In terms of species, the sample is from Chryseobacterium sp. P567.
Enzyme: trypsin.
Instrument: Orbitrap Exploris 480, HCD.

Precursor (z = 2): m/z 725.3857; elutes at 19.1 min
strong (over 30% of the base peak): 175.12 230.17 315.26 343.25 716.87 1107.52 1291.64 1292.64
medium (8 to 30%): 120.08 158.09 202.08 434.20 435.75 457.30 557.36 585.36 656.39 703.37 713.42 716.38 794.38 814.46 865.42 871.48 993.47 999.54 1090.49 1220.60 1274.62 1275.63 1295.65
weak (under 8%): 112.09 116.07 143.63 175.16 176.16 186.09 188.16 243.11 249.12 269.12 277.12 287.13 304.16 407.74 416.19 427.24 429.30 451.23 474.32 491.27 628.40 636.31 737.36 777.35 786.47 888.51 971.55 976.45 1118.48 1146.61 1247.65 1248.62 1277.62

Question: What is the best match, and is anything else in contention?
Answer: [TMT6plex]-INQAGTGQFER
Reliability: secure

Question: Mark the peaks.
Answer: 175.12 is y1 | 304.16 is y2 | 451.23 is y3 | 636.31 is y5 | 737.36 is y6 | 794.38 is y7 | 865.42 is y8 | 993.47 is y9 | 1107.52 is y10 | 343.25 is b1 | 457.30 is b2 | 585.36 is b3 | 656.39 is b4 | 713.42 is b5 | 814.46 is b6 | 871.48 is b7 | 999.54 is b8 | 1146.61 is b9 | 158.09 is y1-17 | 287.13 is y2-17 | 434.20 is y3-17 | 777.35 is y7-17 | 976.45 is y9-17 | 1090.49 is y10-17 | 315.26 is a1 | 429.30 is a2 | 557.36 is a3 | 628.40 is a4 | 786.47 is a6 | 971.55 is a8 | 716.38 is p-18^2+ | 716.87 is p-17^2+ | 186.09 is internal GQ | 243.11 is internal NQ | 249.12 is internal FE-28 | 277.12 is internal FE | 112.09 is immonium R-17 | 120.08 is immonium F | 230.17 is intact tag

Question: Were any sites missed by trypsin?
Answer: Missed sites: 0.

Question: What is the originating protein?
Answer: Fe-S cluster assembly protein SufB (sufB, A0A1Z3W6R6, Chryseobacterium indologenes), residues 214 to 224; number of other genes with the same peptide: 2.

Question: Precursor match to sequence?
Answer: m/z (calc) = 725.3860; error = -0.4 ppm.